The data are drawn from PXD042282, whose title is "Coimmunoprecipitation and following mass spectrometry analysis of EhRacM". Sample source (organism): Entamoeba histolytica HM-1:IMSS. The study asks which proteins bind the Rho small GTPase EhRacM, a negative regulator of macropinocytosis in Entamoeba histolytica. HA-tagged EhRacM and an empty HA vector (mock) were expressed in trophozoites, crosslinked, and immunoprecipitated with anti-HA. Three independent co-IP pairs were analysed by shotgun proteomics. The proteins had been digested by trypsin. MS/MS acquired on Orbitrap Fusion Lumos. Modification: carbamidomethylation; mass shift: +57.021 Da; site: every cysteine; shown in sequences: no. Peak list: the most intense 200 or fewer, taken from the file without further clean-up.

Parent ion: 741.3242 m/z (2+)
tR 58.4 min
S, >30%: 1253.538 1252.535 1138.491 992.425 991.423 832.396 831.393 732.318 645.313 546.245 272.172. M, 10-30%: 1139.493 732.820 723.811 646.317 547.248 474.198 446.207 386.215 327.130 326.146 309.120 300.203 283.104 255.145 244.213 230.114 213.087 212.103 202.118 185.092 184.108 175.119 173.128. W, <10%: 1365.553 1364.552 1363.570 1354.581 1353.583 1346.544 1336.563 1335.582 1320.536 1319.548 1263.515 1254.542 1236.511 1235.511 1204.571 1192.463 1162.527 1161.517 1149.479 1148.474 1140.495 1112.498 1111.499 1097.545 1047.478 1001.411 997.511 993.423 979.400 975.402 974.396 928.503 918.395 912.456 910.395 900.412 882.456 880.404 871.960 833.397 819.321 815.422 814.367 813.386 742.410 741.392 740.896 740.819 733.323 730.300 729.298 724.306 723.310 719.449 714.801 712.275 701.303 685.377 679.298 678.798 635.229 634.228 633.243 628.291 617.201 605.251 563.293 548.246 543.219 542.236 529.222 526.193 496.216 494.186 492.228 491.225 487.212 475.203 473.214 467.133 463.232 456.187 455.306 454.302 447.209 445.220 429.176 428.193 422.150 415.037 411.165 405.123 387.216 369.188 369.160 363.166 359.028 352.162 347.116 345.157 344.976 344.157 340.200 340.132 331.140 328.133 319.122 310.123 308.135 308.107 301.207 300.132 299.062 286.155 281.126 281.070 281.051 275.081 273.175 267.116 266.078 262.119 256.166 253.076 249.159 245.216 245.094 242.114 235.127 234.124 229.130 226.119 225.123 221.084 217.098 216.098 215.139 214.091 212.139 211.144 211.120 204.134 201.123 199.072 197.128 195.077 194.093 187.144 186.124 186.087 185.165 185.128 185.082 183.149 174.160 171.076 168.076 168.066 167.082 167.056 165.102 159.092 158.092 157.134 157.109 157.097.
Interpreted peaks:
y1-H2O 157.109
y1-NH3 158.092
W immonium 159.092
y1 175.119
a2 202.118
b2-H2O 212.103
b2-NH3 213.087
b2-NH3 M+1 214.091
internal-TN 216.098
b2 230.114
internal-NF-CO 234.124
internal-NF-CO M+1 235.127
y2-NH3 255.145
internal-NF 262.119
y2 272.172
y2 M+1 273.175
internal-CN 275.081
internal-WV 286.155
internal-FC 308.107
internal-CW-CO 319.122
b3-H2O 326.146
b3-NH3 327.130
b3-NH3 M+1 328.133
b3 344.157
internal-TNF-H2O 345.157
internal-CW 347.116
internal-TNF 363.166
y3-NH3 369.188
y3 386.215
y3 M+1 387.216
internal-NFC 422.150
a4 463.232
b4-H2O 473.214
b4-NH3 474.198
b4-NH3 M+1 475.203
b4 491.225
b4 M+1 492.228
internal-FCW 494.186
y7++ 496.216
y4-NH3 529.222
y4 546.245
y4 M+1 547.248
y4 M+2 548.246
y5-NH3 628.291
b5-H2O 633.243
b5-NH3 634.228
b5-NH3 M+1 635.229
y5 645.313
y5 M+1 646.317
prec-H2O++ 732.318
prec-H2O++ M+1 732.820
prec-H2O++ M+2 733.323
y6-NH3 814.367
b6-H2O 819.321
y6 831.393
y6 M+1 832.396
y6 M+2 833.397
b7-H2O 918.395
y7-NH3 974.396
y7-NH3 M+1 975.402
y7 991.423
y7 M+1 992.425
y7 M+2 993.423
y8 1138.491
y8 M+1 1139.493
y8 M+2 1140.495
b9-H2O 1192.463
y9-NH3 1235.511
y9-NH3 M+1 1236.511
y9 1252.535
y9 M+1 1253.538
y9 M+2 1254.542
y10-H2O 1335.582
y10-NH3 1336.563
y10 1353.583
y10 M+1 1354.581
Potential peptides:
  QTNFCWVCNPR: high
Chemical formula: C63H92N20O18S2
Theoretical neutral mass: 1480.6340 Da
Error: -0.1 ppm
Intensity explained: 69%
Cleavages seen: 10 of 10
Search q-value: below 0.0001
Protein: Uncharacterized protein (EHI_164800, C4M1X3)
Position in protein: 47-57
Observed mass: 1480.634 Da